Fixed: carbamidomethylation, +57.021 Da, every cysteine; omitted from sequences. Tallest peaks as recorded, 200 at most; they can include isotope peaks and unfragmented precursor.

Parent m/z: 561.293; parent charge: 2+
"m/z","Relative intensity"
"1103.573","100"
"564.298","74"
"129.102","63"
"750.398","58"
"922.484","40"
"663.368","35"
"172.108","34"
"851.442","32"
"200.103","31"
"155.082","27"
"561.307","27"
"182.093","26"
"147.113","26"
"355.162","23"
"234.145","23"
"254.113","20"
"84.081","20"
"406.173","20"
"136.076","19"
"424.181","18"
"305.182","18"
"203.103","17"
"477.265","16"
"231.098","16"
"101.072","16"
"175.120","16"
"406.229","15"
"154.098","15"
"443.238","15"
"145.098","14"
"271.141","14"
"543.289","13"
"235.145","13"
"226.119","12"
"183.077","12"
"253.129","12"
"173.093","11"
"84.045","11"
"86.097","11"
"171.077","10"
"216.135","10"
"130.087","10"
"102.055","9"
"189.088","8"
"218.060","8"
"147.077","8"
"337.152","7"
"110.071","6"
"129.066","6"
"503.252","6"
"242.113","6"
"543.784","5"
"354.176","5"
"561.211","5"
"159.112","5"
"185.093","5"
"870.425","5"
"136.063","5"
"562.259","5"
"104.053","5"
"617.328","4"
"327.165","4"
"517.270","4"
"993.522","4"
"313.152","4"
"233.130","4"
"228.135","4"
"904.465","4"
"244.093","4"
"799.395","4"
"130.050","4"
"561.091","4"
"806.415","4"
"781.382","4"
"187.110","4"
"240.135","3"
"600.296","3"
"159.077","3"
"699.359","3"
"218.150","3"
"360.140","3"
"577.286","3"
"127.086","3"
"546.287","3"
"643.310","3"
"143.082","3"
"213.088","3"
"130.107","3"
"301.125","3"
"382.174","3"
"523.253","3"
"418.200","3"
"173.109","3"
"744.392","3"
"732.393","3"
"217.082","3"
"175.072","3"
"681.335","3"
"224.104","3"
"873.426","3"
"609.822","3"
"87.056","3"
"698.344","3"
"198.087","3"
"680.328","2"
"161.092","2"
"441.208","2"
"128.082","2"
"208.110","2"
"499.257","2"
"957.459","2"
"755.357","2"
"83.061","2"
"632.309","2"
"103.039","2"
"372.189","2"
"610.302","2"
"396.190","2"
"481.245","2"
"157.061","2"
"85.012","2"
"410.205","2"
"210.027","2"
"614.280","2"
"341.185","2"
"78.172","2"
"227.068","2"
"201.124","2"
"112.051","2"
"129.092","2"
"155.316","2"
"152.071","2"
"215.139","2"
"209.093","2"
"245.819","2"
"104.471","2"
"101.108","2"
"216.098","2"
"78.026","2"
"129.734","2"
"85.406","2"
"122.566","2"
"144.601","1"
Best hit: QAATSVSATASK
Confidence in the match: high
Backbone bonds with an ion: 11 of 11
Source protein: Histone H1 (HHO1, P53551)
Explained peaks: 564.298 y(6), 129.102 y(1)-H2O, 750.398 y(8), 922.484 y(10), 663.368 y(7), 172.108 a(2), 851.442 y(9), 200.103 b(2), 155.082 int(AT-H2O), 182.093 b(2)-H2O, 147.113 y(1), 355.162 b(4)-NH3, 234.145 y(2), 254.113 b(3)-NH3, 84.081 imm. K-NH3, 305.182 y(3), 477.265 y(5), 101.072 a(1), 406.229 y(4), 145.098 int(AT-CO), 271.141 b(3), 183.077 b(2)-NH3, 253.129 b(3)-H2O, 173.093 int(AT), 84.045 imm. Q-NH3, 171.077 int(TS-H2O), 216.135 y(2)-H2O, 130.087 y(1)-NH3, 189.088 int(TS), 354.176 b(4)-H2O, 159.112 int(SV-CO), 870.425 b(10)-H2O, 993.522 y(11), 904.465 y(10)-H2O, 799.395 b(9)-H2O, 187.110 int(SV), 159.077 int(SA), 546.287 y(6)-H2O, 143.082 int(AA), 732.393 y(8)-H2O, 698.344 b(8)-H2O, 161.092 int(TS-CO), 441.208 b(5)-H2O, 957.459 b(11)-H2O, 372.189 b(4), 101.108 imm. K

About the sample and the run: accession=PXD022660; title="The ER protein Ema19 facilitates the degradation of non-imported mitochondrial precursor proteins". The study covers Chlamydomonas reinhardtii and Saccharomyces cerevisiae. Sample details: material: cell lysate; medium: full medium with 2% glucose; extract: GFP-Trap co-immunoprecipitation, on-bead tryptic digest. enzyme=trypsin. Measurements were performed with Q Exactive HF as the instrument. The peak lists were processed by MaxQuant, which moves fragments of known charge to their 1+ m/z.